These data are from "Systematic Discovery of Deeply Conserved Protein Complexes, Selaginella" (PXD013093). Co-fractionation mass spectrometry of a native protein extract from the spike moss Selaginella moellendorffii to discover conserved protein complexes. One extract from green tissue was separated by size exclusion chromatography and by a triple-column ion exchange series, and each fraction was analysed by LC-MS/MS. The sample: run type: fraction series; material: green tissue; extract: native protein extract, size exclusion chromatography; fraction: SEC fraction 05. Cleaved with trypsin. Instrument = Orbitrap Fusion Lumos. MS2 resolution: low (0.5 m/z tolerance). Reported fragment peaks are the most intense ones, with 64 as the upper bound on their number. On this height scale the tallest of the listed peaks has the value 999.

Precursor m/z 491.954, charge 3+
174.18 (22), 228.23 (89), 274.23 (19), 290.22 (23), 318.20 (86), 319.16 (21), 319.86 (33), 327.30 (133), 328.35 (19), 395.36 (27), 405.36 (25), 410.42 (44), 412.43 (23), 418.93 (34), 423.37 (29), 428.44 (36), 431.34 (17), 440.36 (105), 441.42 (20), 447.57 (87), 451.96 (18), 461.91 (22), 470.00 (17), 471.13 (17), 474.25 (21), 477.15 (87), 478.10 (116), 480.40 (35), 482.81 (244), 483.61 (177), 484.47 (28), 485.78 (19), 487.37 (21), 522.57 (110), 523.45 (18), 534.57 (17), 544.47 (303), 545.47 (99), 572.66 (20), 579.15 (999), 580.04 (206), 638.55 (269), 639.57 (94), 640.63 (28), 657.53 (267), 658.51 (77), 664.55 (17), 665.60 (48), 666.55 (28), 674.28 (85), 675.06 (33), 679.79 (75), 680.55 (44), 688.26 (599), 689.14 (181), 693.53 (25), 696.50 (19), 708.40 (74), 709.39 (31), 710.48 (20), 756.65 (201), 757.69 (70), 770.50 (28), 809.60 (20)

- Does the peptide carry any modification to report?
  Yep: dioxidation on W2.

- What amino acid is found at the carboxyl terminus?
  Lysine, written K.

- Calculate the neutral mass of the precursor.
  Neutral mass: 1472.840 Da; formula: (m/z − 1.00728) × 3.

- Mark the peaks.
  a2 = 290.22; b2 = 318.20; y6²⁺ = 319.86; b6²⁺ = 418.93; y4 = 428.44; y9²⁺ = 522.57; y10²⁺ = 579.15; y6 = 638.55; y6 13C = 639.57; y11²⁺ = 688.26; b5 = 708.40; b5 13C = 709.39

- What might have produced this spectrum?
  VW[Dioxidation]INYKPLPLAK [strong, 90%]

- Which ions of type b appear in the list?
  b2, b5 and b6.

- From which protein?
  Tyrosinase copper-binding domain-containing protein (SELMODRAFT_178277, D8SB51), residues 435 to 446 (shared; other genes: 3).